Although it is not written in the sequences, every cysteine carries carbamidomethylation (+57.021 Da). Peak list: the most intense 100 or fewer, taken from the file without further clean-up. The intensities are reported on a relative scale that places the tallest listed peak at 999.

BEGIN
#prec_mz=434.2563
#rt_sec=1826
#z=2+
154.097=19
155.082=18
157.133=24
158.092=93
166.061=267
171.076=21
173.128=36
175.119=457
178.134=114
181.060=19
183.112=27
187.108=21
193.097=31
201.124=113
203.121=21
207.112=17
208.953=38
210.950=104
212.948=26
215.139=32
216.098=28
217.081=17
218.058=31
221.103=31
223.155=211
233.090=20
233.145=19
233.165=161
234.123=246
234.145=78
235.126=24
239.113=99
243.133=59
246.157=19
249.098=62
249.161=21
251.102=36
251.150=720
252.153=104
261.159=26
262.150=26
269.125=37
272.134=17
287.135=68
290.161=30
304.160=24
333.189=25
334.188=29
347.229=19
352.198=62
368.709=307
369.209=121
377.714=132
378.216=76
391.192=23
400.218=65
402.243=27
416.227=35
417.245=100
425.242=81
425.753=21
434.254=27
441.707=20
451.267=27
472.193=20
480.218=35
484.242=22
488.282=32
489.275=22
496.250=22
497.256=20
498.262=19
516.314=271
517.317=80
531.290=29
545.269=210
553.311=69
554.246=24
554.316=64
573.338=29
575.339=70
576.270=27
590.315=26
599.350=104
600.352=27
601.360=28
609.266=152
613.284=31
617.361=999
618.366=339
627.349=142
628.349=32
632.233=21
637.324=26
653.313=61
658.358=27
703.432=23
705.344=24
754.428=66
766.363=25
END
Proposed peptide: LHTVIER
Est. probability: 99%
PTMs: none | Chemical formula: C38H66N12O11 | Calculated mass: 866.4974 Da | Bond coverage: 6 of 6 | Precursor neutral mass: 866.498 Da
Marked peaks: y5+ (617.361), b2+ (251.150), y1+ (175.119), y5+ M+1 (618.366), y6-H2O++ (368.709), y4+ (516.314), a2+ (223.155), y6++ (377.714), y6-H2O++ M+1 (369.209), int TV (201.124), y5-H2O+ (599.350), b2+ M+1 (252.153), y3+ (417.245), int HT (239.113), y1-NH3+ (158.092), y4+ M+1 (517.317), y6++ M+1 (378.216), y2-NH3+ (287.135), y6+ (754.428), y3-NH3+ (400.218), b3+ (352.198), int IE (243.133), int TV-CO (173.128), int IE-CO (215.139), int HT-H2O (221.103), b3-H2O+ (334.188), b4+ (451.267), int TV-H2O (183.112), y5-H2O+ M+1 (600.352), p++ (434.254), y2+ (304.160)

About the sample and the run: Enzyme: trypsin. Note that the instrument was Q Exactive.